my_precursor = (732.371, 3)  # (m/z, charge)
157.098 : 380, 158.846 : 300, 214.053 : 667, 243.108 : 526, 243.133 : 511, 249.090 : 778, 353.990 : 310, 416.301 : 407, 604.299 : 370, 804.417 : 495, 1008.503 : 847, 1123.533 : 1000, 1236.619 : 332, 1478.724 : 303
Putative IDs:
* TM[Oxidation]LELLNQLDGFASDDRIK (90%)
Explained intensity: 77%
Taxon: Aspergillus brasiliensis
Observed mass: 2194.091 Da
Residues the ladder does not order: T1-M2, L3-L5, N7-Q8, G11-F12, A13-D16, R17-K19
Peak labels:
243.108,int. NQ
243.133,int. LE
249.090,b2
416.301,y3
604.299,b5
804.417,y7
1008.503,y9
1123.533,y10
1236.619,y11
1478.724,y13

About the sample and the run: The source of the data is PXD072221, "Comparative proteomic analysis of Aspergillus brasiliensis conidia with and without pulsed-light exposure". The biological source of the sample is Aspergillus brasiliensis CBS 101740. Conditions of this sample: strain: CBS 101740; material: conidia; treatment: pulsed light; dose: 1.24 J/cm2. Digestion of the proteins employed trypsin. The data come from Q Exactive HF.